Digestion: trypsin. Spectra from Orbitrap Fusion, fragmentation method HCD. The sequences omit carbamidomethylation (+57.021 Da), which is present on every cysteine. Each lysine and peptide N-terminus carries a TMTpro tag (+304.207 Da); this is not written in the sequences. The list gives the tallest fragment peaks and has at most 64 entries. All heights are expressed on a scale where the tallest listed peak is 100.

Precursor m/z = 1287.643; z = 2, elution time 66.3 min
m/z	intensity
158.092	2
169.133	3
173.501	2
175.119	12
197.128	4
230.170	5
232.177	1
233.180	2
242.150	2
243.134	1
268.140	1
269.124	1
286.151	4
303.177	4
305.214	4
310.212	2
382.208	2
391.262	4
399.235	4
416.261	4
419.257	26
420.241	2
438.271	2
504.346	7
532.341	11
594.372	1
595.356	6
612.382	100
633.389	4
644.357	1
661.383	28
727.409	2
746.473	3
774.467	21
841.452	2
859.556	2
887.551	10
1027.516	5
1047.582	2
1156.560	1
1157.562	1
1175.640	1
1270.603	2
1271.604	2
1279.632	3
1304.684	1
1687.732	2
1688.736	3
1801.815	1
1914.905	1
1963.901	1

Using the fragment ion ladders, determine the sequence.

The precursor m/z of 1287.643 at charge 2+ translates to a neutral mass of 2573.271 Da.

The y series goes from the C-terminus, and its starting value is water plus a proton (19.018):
y1 175.119: +156.101 = R
y2 303.177: +128.058 = Q
y3 416.261: +113.084 = L/I
y5 612.382: +196.121 = a gap (could be P + V, in either order)
y6 727.409: +115.027 = D
y7 841.452: +114.043 = N
y? 1027.516: +186.064 = a gap (could be W, or A + D, or E + G, in either order)
y? 1156.560: +129.044 = E
y? 1270.603: +114.043 = N
y? 1687.732: +417.129 = an unread stretch
How far from the last y ion to MH+? 886.55 = an unread stretch

b series, read from the N-terminus, starting from a proton (1.007):
b1 419.257: +418.250 = N with the terminal +304.21
b2 532.341: +113.084 = L/I
b3 661.383: +129.042 = E
b4 774.467: +113.084 = L/I
b5 887.551: +113.084 = L/I
b6 1047.582: +160.031 = C(+57.02)
b7 1175.640: +128.058 = Q
b8 1304.684: +129.044 = E

Together the steps give NLELLCQENE[186.064]ND[196.121]LQR, with each open stretch written as its mass. Read L as L or I.

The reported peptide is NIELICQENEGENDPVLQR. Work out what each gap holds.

GE weighs 186.064, for the gap of 186.064.
PV weighs 196.121, for the gap of 196.121.
Calculated mass 2573.272 Da; observed 2573.271 Da.

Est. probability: 99%
Assigned peaks: [(158.092, "y1-NH3"), (169.133, "int PV-CO"), (175.119, "y1"), (197.128, "int PV"), (242.150, "int LQ"), (243.134, "int IE"), (286.151, "y2-NH3"), (303.177, "y2"), (305.214, "intact tag"), (310.212, "int PVL"), (391.262, "a1"), (399.235, "y3-NH3"), (416.261, "y3"), (419.257, "b1"), (438.271, "int PVLQ"), (504.346, "a2"), (532.341, "b2"), (595.356, "y5-NH3"), (612.382, "y5"), (633.389, "a3"), (644.357, "b3-NH3"), (661.383, "b3"), (727.409, "y6"), (746.473, "a4"), (774.467, "b4"), (841.452, "y7"), (859.556, "a5"), (887.551, "b5"), (1027.516, "y9"), (1047.582, "b6"), (1156.560, "y10"), (1157.562, "y10 iso1"), (1175.640, "b7"), (1270.603, "y11"), (1271.604, "y11 iso1"), (1304.684, "b8"), (1687.732, "y14"), (1688.736, "y14 iso1")]